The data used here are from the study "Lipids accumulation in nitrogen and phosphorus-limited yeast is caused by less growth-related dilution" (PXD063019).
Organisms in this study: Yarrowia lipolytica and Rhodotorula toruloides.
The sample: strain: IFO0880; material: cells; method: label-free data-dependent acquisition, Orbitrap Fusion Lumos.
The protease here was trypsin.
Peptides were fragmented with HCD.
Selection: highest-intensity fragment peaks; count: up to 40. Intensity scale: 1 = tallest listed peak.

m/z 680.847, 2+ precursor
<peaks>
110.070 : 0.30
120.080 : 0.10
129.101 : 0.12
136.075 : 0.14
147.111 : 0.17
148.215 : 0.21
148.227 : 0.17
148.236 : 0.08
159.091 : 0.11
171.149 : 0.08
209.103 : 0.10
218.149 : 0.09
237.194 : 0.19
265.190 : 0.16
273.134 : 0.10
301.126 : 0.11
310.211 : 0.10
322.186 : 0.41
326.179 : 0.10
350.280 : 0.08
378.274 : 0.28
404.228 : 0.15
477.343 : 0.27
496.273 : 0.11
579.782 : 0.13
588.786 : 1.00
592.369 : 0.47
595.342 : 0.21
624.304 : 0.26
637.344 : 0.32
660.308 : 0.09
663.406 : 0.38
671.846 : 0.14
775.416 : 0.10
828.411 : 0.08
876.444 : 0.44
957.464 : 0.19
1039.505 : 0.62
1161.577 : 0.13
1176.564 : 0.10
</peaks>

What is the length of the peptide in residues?
Number of residues: 11.

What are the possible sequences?
LAHYTELEWAK
Probability: 99%

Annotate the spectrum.
  110.070 immonium H
  129.101 y1-H2O
  136.075 immonium Y
  147.111 y1
  159.091 immonium W
  209.103 int AH
  218.149 y2
  273.134 int HY-CO
  301.126 int HY
  322.186 b3
  404.228 y3
  579.782 y9-H2O++
  588.786 y9++
  624.304 y10++
  671.846 precursor-H2O++
  876.444 y7
  957.464 b8
  1039.505 y8
  1176.564 y9